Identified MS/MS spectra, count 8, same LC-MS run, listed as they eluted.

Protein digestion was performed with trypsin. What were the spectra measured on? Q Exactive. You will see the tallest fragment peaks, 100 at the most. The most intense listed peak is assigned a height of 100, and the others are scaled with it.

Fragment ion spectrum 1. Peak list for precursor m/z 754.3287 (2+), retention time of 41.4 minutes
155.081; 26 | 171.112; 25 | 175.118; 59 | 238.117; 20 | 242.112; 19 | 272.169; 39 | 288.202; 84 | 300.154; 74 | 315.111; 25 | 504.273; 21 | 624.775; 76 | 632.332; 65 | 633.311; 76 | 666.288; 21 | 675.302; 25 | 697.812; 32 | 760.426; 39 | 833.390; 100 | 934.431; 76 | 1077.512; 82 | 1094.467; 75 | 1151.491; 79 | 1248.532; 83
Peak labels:
y1 +R 175.118
y2 +L 288.202
y5 +AC[Carbamidomethyl]N 633.311
y7 +AE 833.390
y8 +T 934.431
y9 +C[Carbamidomethyl] 1094.467
y10 +G 1151.491
y11 +P 1248.532
y11 2+ 624.775
y12 2+ +T 675.302
y12-H2O 2+ 666.288
b3-H2O 242.112
internal-PG 155.081
internal-PGC[Carbamidomethyl] 315.111
Leading candidate: ASTPGC[Carbamidomethyl]TAEAC[Carbamidomethyl]NLR, probability 90%
Calculated mass: 1506.6555 Da
Share of listed intensity explained: 68%

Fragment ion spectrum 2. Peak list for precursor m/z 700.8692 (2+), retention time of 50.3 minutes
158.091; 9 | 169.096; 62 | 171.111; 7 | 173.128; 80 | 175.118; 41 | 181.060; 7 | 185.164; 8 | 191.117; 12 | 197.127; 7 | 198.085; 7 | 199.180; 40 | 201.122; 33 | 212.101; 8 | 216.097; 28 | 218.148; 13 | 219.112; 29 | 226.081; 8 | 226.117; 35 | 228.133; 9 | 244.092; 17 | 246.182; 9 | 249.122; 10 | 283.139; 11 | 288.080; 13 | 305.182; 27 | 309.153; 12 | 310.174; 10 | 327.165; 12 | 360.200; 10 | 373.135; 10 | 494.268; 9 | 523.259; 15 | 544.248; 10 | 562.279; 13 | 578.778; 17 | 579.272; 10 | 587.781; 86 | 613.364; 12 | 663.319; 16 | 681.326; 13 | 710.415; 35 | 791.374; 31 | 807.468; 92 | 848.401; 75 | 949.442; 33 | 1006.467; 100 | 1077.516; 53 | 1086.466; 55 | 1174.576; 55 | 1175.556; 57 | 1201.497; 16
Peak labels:
y1 +R 175.118
y4 +QQM 562.279
y5 +T 663.319
y7 +GA 791.374
y8 +G 848.401
y9 +T 949.442
y10 +G 1006.467
y11 +A 1077.516
y12 +P 1174.576
y12 2+ 587.781
y1-NH3 158.091
y12-H2O 2+ 578.778
y12-NH3 2+ 579.272
a2 199.180
internal-PA 169.096
internal-GTG-H2O 198.085
internal-GTG 216.097
internal-PAG 226.117
internal-PAGT 327.165
Leading candidate: LIPAGTGGATQQMR, probability 99%
Calculated mass: 1399.7242 Da
Share of listed intensity explained: 52%

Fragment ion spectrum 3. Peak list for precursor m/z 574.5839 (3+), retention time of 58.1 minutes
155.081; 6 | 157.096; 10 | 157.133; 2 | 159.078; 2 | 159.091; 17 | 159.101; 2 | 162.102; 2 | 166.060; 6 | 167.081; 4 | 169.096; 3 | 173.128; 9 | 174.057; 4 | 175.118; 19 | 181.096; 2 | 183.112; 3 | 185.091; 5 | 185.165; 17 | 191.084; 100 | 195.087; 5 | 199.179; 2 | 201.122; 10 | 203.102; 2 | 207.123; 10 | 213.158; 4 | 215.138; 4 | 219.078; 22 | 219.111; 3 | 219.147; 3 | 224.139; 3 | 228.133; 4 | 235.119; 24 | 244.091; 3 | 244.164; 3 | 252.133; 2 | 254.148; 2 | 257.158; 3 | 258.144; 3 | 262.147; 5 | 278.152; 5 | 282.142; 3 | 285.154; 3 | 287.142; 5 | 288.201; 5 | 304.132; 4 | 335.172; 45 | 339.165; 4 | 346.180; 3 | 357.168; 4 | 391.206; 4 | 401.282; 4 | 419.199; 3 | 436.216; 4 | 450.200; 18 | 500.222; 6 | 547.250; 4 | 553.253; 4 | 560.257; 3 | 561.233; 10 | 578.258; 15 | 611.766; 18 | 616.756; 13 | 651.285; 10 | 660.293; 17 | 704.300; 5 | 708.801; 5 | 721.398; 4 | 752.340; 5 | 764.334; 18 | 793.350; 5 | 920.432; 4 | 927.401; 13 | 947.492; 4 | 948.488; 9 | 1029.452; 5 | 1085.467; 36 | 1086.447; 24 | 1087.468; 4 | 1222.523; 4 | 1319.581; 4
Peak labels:
y2 +MK 278.152
y3 +G 335.172
y4 +D 450.200
y5 +Q 578.258
y6 +W 764.334
y7 +Y 927.401
y9 +GT 1085.467
y10 +H 1222.523
y10 2+ 611.766
y11 +P 1319.581
y11 2+ 660.293
y13 2+ +PS 752.340
b2 +M[Oxidation]A 219.078
b5 +PSP 500.222
y5-NH3 561.233
y11-H2O 2+ 651.285
b2-CH4SO 155.081
b3-CH4SO 252.133
b4-CH4SO 339.165
b5-CH4SO 436.216
a2 191.084
precursor-CH4SO 3+ 553.253
internal-PS-CO 157.096
internal-PS-H2O 167.081
internal-AP 169.096
internal-PS 185.091
internal-HG 195.087
internal-PH-CO 207.123
internal-PH 235.119
internal-QD 244.091
internal-PSP 282.142
internal-PSPH 419.199
Imm-W 159.091
Leading candidate: M[Oxidation]APSPHGTYWQDGMK, probability 99%
Calculated mass: 1720.7338 Da
Share of listed intensity explained: 65%

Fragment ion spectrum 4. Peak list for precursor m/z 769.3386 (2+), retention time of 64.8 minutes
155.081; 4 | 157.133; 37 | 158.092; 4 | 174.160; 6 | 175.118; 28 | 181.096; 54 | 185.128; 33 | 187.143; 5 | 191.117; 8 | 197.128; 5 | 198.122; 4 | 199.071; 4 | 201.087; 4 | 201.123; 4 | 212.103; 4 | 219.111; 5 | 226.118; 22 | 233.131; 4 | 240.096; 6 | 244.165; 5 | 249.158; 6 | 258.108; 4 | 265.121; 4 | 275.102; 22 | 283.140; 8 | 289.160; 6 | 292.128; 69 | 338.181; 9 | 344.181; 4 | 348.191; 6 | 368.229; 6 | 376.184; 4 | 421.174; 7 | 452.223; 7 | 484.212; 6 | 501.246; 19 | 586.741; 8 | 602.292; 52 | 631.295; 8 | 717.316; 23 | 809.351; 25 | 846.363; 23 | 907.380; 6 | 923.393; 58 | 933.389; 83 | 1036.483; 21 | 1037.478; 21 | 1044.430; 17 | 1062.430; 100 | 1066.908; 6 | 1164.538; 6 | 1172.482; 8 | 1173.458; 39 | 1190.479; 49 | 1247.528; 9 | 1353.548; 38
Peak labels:
y1 +R 175.118
y2 +Y 338.181
y3 +Y 501.246
y4 +T 602.292
y5 +D 717.316
y6 +E 846.363
y7 +S 933.389
y8 +E 1062.430
y9 +Q 1190.479
y10 +Y 1353.548
b2 +AL 185.128
b3 +Y 348.191
y1-NH3 158.092
y3-NH3 484.212
y8-H2O 1044.430
y9-H2O 1172.482
y9-NH3 1173.458
y9-H2O 2+ 586.741
a2 157.133
internal-QE-H2O 240.096
internal-QE 258.108
internal-YQ 292.128
Leading candidate: ALYQESEDTYYR, probability 90%
Calculated mass: 1536.6733 Da
Share of listed intensity explained: 64%

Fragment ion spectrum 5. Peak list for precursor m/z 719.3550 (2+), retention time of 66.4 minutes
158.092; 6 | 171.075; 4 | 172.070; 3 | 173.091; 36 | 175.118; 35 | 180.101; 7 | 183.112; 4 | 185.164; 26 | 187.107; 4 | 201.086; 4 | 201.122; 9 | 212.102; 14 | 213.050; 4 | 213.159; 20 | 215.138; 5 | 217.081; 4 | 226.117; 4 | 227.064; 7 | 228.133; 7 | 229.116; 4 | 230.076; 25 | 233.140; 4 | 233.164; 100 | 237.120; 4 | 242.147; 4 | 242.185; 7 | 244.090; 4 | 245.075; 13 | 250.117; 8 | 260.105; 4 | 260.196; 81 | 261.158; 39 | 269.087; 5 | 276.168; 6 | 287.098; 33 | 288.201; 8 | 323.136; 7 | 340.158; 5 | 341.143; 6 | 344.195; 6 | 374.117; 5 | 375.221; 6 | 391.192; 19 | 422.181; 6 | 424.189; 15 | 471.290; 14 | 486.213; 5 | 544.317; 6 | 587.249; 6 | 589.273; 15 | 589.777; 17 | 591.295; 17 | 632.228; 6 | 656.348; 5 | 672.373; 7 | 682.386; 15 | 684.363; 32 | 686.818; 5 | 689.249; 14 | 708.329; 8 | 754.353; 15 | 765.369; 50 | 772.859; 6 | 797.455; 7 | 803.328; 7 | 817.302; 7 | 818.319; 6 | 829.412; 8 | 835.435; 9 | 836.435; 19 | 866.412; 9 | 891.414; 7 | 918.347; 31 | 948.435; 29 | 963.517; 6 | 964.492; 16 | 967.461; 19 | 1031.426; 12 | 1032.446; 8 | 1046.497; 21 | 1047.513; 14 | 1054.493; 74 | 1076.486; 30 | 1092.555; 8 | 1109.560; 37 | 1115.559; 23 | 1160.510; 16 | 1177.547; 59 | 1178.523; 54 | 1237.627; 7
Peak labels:
y2 +IK 260.196
y3 +D 375.221
y5 +TD 591.295
y6 +Y 754.353
y7 +H 891.414
y8 +G 948.435
y10 +GA 1076.486
y11 +T 1177.547
y11 2+ 589.273
b2 +FL 261.158
y2-H2O 242.185
b3-H2O 344.195
a2 233.164
y11 2+ isotope 589.777
Leading candidate: FLTGAGHYTDDIK, probability 99%
Calculated mass: 1436.6936 Da
Share of listed intensity explained: 30%

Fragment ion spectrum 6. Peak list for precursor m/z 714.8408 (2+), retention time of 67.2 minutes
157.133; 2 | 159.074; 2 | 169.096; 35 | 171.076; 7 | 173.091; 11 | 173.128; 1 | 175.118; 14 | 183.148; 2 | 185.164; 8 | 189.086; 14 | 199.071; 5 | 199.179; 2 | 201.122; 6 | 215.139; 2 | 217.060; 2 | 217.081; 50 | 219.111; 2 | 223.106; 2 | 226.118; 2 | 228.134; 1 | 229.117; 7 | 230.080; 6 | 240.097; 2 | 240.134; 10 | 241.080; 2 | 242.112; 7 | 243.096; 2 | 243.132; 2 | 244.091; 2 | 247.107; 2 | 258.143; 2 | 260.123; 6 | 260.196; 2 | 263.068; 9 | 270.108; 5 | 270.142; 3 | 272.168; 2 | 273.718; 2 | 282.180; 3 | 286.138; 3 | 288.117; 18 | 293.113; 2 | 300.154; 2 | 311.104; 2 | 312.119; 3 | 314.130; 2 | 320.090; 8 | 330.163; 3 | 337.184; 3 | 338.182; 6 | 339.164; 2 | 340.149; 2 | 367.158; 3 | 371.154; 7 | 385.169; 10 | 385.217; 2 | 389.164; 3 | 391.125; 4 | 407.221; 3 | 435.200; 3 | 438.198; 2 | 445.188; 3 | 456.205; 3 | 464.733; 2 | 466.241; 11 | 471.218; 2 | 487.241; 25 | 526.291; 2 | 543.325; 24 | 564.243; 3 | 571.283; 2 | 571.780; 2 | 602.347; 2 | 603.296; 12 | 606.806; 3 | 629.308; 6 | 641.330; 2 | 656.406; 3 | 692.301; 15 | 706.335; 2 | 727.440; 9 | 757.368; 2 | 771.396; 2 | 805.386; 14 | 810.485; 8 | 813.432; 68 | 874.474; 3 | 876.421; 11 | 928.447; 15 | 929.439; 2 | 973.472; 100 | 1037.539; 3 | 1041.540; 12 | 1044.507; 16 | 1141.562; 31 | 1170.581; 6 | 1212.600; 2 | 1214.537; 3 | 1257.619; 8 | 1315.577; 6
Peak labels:
y1 +R 175.118
y3 +ME 435.200
y4 +E 564.243
y5 +Q 692.301
y6 +I 805.386
y7 +A 876.421
y8 +P 973.472
y8 2+ 487.241
y9 +A 1044.507
y10 +P 1141.562
y10 2+ 571.283
y11 +A 1212.600
y11 2+ 606.806
b2 +TD 217.081
b3 +A 288.117
b4 +P 385.169
b5 +A 456.205
b2-H2O 199.071
b3-H2O 270.108
b4-H2O 367.158
b5-H2O 438.198
a2 189.086
a3 260.123
precursor-NH3 2+ 706.335
internal-AP 169.096
internal-APA 240.134
internal-PAI 282.180
internal-APAP 337.184
y10 2+ isotope 571.780
Leading candidate: TDAPAPAIQEMER, probability 99%
Calculated mass: 1427.6715 Da
Share of listed intensity explained: 53%

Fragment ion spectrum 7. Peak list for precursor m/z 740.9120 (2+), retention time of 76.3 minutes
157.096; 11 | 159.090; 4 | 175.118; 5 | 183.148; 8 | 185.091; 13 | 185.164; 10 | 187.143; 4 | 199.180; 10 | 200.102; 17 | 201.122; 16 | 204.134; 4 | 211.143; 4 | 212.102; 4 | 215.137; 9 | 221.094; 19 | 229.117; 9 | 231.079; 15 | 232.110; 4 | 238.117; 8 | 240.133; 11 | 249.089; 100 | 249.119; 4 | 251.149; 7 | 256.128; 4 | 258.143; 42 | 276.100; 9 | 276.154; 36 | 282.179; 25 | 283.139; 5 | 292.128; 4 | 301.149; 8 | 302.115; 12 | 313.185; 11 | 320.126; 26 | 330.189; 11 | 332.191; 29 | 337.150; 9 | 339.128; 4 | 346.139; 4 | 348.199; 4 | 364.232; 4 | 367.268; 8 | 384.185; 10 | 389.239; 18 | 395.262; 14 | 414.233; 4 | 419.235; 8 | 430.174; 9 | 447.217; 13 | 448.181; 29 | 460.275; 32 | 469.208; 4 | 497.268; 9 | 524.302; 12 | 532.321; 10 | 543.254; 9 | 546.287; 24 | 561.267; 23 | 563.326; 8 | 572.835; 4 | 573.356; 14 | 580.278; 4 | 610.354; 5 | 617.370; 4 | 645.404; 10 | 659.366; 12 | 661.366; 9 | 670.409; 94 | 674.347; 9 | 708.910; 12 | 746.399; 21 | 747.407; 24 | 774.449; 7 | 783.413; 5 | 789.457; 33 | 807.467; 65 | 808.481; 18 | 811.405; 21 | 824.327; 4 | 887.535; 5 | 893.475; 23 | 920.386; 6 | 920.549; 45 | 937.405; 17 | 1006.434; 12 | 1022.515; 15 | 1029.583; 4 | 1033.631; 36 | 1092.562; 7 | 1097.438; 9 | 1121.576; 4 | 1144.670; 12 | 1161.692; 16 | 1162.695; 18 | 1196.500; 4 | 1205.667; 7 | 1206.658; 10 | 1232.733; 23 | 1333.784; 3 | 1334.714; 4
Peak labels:
y2 +EK 276.154
y3 +I 389.239
y4 +A 460.275
y5 +I 573.356
y6 +P 670.409
y7 +H 807.467
y8 +I 920.549
y9 +L 1033.631
y10 +Q 1161.692
y11 +A 1232.733
y12 +T 1333.784
b2 +M[Oxidation]T 249.089
b3 +A 320.126
b4 +Q 448.181
b5 +L 561.267
b6 +I 674.347
b7 +H 811.405
b11 1205.667
b12 +E 1334.714
y2-H2O 258.143
y7-H2O 789.457
y10-NH3 1144.670
y10-NH3 2+ 572.835
b2-CH4SO 185.091
b2-H2O 231.079
b3-CH4SO 256.128
b3-H2O 302.115
b4-CH4SO 384.185
b4-H2O 430.174
b5-CH4SO 497.268
b5-H2O 543.254
b6-CH4SO 610.354
b7-CH4SO 747.407
a2 221.094
a3 292.128
a7 783.413
precursor-CH4SO 2+ 708.910
internal-PI-CO 183.148
internal-AQ 200.102
internal-PI 211.143
internal-IH 251.149
internal-PIA 282.179
internal-TAQ-H2O 283.139
internal-TAQ 301.149
internal-AQL 313.185
internal-IHP 348.199
internal-LIH 364.232
internal-PIAI 395.262
internal-TAQL 414.233
internal-HPIA 419.235
internal-PIAIE 524.302
y10 isotope 1162.695
Leading candidate: M[Oxidation]TAQLIHPIAIEK, probability 99%
Calculated mass: 1479.8119 Da
Share of listed intensity explained: 69%

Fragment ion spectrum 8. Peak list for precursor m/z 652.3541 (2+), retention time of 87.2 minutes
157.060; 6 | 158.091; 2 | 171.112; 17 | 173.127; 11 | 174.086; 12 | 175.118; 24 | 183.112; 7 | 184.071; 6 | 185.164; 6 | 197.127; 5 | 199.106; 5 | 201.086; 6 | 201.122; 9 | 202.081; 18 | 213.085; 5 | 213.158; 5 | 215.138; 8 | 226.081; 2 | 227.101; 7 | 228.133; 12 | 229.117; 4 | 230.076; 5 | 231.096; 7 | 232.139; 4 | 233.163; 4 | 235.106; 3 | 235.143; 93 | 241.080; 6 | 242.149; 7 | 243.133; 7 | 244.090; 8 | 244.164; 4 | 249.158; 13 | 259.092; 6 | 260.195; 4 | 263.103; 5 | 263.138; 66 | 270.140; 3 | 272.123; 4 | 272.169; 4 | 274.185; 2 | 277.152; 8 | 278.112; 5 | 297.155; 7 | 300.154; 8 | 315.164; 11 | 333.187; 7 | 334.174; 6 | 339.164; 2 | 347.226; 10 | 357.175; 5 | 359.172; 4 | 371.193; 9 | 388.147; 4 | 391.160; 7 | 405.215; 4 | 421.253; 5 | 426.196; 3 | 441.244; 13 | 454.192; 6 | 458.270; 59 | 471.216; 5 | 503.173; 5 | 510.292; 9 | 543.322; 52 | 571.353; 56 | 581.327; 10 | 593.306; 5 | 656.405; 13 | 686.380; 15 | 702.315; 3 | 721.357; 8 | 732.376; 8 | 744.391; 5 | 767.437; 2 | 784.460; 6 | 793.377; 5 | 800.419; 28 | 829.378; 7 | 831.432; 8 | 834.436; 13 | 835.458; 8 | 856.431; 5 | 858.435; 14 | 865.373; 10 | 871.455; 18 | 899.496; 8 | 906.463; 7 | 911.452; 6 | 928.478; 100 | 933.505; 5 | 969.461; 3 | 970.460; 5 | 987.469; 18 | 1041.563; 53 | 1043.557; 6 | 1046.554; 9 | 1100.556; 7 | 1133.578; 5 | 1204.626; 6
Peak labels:
y1 +R 175.118
y2 +V 274.185
y3 +F 421.253
y5 +GD 593.306
y6 +Q 721.357
y7 +L 834.436
y8 +V 933.505
y10 +EA 1133.578
y11 +A 1204.626
b2 +VA 171.112
b3 +E 300.154
b4 +A 371.193
y1-NH3 158.091
Leading candidate: VAEAVLQGDFVR, probability 90%
Calculated mass: 1302.6932 Da
Share of listed intensity explained: 9%